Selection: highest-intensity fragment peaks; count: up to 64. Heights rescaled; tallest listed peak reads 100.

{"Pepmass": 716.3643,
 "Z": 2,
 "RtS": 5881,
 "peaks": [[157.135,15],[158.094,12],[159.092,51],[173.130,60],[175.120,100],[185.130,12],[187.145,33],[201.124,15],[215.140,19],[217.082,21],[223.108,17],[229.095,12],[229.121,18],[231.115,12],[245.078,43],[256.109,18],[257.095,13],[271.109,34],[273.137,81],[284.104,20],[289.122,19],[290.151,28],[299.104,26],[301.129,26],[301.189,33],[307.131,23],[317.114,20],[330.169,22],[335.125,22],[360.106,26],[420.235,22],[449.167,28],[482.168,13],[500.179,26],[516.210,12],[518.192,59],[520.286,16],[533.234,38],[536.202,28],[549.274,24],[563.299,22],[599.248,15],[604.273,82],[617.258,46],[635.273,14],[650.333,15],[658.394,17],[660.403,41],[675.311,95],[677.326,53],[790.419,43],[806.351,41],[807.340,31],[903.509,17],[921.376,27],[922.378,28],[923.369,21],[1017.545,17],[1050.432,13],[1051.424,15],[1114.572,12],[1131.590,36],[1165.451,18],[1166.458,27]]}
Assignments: immonium W at 159.09; a2 at 273.14; b2-NH3 at 284.10; b2 at 301.13; y5-H2O++ at 330.17; y3 at 420.24; y4 at 549.27; y10-H2O++ at 650.33; y5 at 677.33; y6 at 790.42; y7 at 903.51; y8 at 1017.55; y9-NH3 at 1114.57; y9 at 1131.59
Possible identities:
* NWNNLLQEC[+57.0215]LK (90%)
Modifications: carbamidomethylation on C9 | Theoretical neutral mass: 1430.6976 Da | Matched intensity: 24% | Cleavages seen: 7 of 10 | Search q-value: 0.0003 | Precursor neutral mass: 1430.714 Da | Order not fixed by the main ion series: N1-W2, C9-K11

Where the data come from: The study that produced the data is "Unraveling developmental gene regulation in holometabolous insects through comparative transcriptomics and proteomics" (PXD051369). The sample was sourced from Bombyx mori. Recorded for this sample: material: whole animal; time: egg, freshly laid (white); stage: egg. Protein cleavage by trypsin. Acquisition details: instrument Orbitrap Exploris 480, fragmentation HCD.